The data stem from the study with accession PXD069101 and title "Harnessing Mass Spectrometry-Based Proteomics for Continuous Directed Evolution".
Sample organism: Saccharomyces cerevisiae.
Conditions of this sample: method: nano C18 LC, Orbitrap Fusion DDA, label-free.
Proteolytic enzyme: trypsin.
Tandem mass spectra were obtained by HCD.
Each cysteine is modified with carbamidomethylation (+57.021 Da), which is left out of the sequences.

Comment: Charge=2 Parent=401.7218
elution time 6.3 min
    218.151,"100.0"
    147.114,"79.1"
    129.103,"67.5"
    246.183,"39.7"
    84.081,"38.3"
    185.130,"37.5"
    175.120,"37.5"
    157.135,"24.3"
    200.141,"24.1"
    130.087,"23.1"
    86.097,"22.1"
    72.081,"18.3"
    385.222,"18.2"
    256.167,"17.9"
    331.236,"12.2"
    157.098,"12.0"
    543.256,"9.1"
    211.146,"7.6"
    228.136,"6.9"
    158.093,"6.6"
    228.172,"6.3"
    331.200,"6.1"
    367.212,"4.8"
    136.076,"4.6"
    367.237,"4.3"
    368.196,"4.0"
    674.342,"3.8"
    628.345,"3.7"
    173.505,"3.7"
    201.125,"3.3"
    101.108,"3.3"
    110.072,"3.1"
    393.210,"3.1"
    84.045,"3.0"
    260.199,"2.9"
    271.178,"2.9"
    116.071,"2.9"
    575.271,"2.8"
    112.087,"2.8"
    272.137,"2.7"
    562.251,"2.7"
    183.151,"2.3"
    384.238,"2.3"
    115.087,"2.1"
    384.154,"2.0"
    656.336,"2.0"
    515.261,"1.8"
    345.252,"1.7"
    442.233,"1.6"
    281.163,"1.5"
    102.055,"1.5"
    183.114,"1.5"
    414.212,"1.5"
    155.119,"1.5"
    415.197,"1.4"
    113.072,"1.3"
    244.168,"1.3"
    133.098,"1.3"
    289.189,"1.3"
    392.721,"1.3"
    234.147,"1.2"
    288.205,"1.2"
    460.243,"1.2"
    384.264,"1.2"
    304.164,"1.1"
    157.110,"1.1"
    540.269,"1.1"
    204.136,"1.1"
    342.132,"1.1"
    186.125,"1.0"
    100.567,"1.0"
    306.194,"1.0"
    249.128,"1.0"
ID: KVDEPSK (99%)
Mods: none
Chemical formula: C34H59N9O13
Error: +7.2 ppm
Organism: Saccharomyces cerevisiae
Neutral mass: 801.429 Da
Specificity: one end was not made by the enzyme
Order not shown by the fragments: none
Peak identities:
72.081  imm(V)
84.045  imm(E-H2O)
84.081  imm(K-NH3)
101.108  a1
102.055  imm(E)
129.103  y1-H2O
130.087  y1-NH3
147.114  y1
211.146  b2-NH3
228.172  b2
234.147  y2
331.200  y3
342.132  DEP internal
393.210  prec-NH3^2+
442.233  y4-H2O
460.243  y4
575.271  y5
656.336  b6
674.342  y6